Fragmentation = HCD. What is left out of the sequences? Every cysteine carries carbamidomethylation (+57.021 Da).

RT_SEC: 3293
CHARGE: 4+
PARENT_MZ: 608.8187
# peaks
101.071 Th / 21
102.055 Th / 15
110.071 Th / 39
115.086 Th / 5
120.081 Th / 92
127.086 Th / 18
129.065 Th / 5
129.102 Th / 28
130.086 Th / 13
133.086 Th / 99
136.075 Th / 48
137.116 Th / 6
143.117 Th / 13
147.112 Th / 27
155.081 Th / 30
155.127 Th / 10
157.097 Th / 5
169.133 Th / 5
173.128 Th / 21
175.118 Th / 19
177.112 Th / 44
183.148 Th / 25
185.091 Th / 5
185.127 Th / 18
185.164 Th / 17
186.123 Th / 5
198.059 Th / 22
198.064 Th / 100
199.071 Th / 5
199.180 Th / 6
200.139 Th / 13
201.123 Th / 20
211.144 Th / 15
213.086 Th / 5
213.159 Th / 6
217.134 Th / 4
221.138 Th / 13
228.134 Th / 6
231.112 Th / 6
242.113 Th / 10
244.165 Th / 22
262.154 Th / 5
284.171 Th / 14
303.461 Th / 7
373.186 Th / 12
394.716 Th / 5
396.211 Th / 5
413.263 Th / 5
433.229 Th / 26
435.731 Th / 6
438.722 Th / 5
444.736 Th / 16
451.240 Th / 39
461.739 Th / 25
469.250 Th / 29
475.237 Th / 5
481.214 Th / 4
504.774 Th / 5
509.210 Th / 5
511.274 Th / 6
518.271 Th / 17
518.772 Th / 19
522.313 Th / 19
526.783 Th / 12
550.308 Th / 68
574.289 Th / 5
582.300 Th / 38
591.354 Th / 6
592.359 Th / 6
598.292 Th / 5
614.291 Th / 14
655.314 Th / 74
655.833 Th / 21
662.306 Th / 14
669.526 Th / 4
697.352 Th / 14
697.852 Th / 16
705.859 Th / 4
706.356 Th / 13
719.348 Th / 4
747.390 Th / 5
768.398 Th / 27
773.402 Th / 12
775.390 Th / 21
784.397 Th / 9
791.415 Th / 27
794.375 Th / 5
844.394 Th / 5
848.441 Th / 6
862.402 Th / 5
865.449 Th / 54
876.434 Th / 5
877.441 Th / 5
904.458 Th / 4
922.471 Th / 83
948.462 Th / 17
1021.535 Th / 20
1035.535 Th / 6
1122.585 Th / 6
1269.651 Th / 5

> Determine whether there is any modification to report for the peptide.
No.

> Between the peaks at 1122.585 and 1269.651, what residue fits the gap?
A difference of 147.066 is observed; it matches phenylalanine (F), residue mass 147.068.

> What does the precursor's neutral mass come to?
Taking the proton mass 1.00728 off the m/z and then multiplying by 4 gives 2431.246 Da.

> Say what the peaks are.
y1 (147.11), y2 (284.17), y5 (469.25), y6 (598.29), y7 (655.31), y8 (768.40), y9 (865.45), y9++ (433.23), y10 (922.47), y10++ (461.74), y11 (1021.54), y11++ (511.27), y12 (1122.59), y13 (1269.65), b2 (186.12), b4 (451.24), b5 (550.31), b8 (791.42), b8++ (396.21), b9++ (444.74), b10 (1035.54), b10++ (518.27), b11++ (582.30), b12++ (655.83), b13++ (706.36), b15++ (784.40), y1-H2O (129.10), y1-NH3 (130.09), y10-H2O (904.46), b8-H2O (773.40), b9-H2O++ (435.73), b13-H2O++ (697.35), b15-H2O++ (775.39), a5 (522.31), int. PG-CO (127.09), int. GA (129.07), int. PG (155.08), int. VG (157.10), int. TV-CO (173.13), int. PL-CO (183.15), int. SP (185.09), int. TV (201.12), int. PL (211.14), int. PGS (242.11), int. PFQ (373.19), int. PGSPFQ (614.29), immonium Q (101.07), immonium E (102.06), immonium H (110.07), immonium F (120.08), b10++ isotope (518.77), b13-H2O++ isotope (697.85)

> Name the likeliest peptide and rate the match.
KGQHVPGSPFQFTVGPLGEGGAHK
Confidence: 99%

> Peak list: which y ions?
y1, y2, y5, y6, y7, y8, y9, y10, y11, y12 and y13.

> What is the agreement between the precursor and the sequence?
The m/z calculates to 608.8172, so the error is +2.5 ppm.

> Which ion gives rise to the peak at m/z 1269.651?
At m/z 1269.651 the ion is y13, which denotes the last 13 residues (FTVGPLGEGGAHK), charge 1+.